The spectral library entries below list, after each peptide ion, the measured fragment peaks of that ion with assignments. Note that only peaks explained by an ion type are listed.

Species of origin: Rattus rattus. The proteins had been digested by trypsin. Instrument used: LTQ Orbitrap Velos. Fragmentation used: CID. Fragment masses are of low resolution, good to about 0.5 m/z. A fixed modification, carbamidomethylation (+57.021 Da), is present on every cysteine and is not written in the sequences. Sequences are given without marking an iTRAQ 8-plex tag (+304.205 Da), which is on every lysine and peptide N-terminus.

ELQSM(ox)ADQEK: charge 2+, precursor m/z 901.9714
434.41,720 "b1+"
451.28,765 "y1+"
691.57,594 "y3-NH3+"
692.49,299 "y3-NH3+ isotope"
708.51,999 "y3+"
762.54,326 "b4+"
909.68,237 "b5+"
1041.66,309 "y6+"
1095.75,354 "b7+"
1128.65,241 "y7+"
1369.86,353 "y9+"
Chance of being right: 99%

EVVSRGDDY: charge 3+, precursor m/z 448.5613
182.06,100 "y1+"
297.21,93 "y2+"
406.22,302 "y7++ or a1+"
412.29,349 "y3+"
455.74,130 "y8++"
524.28,216 "b7++"
533.30,636 "b2+"
581.79,999 "b8++"
712.36,595 "y6+"
811.51,133 "y7+"
Chance of being right: 99%

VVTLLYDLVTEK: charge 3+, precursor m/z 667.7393
404.37,103 "b1+"
415.90,109 "b5++"
451.36,627 "y1+"
452.37,109 "y1+ isotope"
497.20,81 "b6++"
503.36,129 "b2+"
554.93,256 "b7++"
562.33,94 "y2-H2O+"
580.42,505 "y2+"
581.36,89 "y2+ isotope"
604.42,56 "b3+"
611.54,506 "b8++"
681.46,999 "y3+"
682.45,227 "y3+ isotope"
702.64,232 "b10-H2O++"
711.70,357 "b10++"
717.57,155 "b4+"
762.53,84 "y4-H2O+"
766.97,87 "b11-H2O++"
780.55,286 "y4+"
781.53,71 "y4+ isotope"
830.65,273 "b5+"
831.65,91 "b5+ isotope"
993.75,72 "b6+"
1108.69,454 "b7+"
1109.68,230 "b7+ isotope"
1221.70,145 "b8+"
1222.76,85 "b8+ isotope"
1320.88,123 "b9+"
1321.84,60 "b9+ isotope"
Chance of being right: 99%